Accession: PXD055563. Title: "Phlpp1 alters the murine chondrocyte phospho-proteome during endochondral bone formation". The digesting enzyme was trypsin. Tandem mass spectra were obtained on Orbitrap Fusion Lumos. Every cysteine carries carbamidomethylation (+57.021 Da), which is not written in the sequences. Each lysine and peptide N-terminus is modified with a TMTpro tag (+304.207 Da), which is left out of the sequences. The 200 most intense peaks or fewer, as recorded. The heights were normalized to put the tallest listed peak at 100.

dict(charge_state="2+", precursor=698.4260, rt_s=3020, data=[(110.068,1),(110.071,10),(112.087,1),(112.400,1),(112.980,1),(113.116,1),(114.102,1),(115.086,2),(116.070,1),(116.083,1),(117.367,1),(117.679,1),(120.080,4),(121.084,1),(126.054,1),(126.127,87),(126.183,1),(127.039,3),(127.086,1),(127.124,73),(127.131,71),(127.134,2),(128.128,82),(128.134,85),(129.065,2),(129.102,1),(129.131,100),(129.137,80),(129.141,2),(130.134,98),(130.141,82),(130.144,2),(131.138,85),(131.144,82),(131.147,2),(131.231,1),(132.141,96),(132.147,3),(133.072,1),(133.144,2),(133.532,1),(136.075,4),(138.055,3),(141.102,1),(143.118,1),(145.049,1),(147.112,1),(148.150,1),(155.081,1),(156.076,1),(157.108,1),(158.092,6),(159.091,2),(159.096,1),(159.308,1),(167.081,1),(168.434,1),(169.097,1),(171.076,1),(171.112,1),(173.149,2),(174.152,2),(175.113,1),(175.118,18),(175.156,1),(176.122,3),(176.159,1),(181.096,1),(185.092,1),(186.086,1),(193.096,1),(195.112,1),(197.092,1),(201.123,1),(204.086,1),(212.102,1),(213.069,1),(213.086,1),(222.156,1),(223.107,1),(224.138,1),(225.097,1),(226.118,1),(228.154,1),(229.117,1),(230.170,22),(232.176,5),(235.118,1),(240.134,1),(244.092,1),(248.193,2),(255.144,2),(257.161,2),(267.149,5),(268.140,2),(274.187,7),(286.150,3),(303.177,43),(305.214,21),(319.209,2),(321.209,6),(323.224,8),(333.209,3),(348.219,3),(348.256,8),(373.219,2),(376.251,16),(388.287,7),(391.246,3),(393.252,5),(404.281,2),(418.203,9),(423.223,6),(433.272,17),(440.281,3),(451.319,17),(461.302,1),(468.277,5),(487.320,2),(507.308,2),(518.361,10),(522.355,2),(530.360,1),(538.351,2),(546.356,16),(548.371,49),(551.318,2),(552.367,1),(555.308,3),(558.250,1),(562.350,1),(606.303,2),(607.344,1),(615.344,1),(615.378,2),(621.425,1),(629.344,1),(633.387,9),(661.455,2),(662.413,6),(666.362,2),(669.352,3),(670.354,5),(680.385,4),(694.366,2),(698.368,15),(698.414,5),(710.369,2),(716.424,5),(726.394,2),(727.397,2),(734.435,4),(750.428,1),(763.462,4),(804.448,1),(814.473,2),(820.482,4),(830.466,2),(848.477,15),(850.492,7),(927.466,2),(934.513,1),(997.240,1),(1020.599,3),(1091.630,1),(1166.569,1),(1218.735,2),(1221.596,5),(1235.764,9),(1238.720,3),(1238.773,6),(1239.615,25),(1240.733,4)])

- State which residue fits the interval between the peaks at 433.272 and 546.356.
  The observed gap, 113.084, agrees with the residue mass of leucine or isoleucine (L/I), 113.084.

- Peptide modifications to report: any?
  Nope.

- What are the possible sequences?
  #1 AGISTNPK [0.99]

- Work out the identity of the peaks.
  451.319 y1+ | 548.371 y2+ | 662.413 y3+ | 763.462 y4+ | 850.492 y5+ | 1020.599 y7+ | 376.251 b1+ | 433.272 b2+ | 546.356 b3+ | 633.387 b4+ | 734.435 b5+ | 848.477 b6+ | 530.360 y2-H2O+ | 615.378 b4-H2O+ | 716.424 b5-H2O+ | 830.466 b6-H2O+ | 348.256 a1+ | 518.361 a3+ | 820.482 a6+ | 305.214 intact tag | 126.127 tag reporter | 127.124 tag reporter | 127.131 tag reporter | 127.134 tag reporter | 128.128 tag reporter | 128.134 tag reporter | 129.131 tag reporter | 129.137 tag reporter | 129.141 tag reporter | 130.134 tag reporter | 130.141 tag reporter | 130.144 tag reporter | 131.138 tag reporter | 131.144 tag reporter | 131.147 tag reporter | 132.141 tag reporter | 132.147 tag reporter | 133.144 tag reporter

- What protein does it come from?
  Thioredoxin reductase 2, mitochondrial (Txnrd2, Q9JLT4), residues 330 to 337.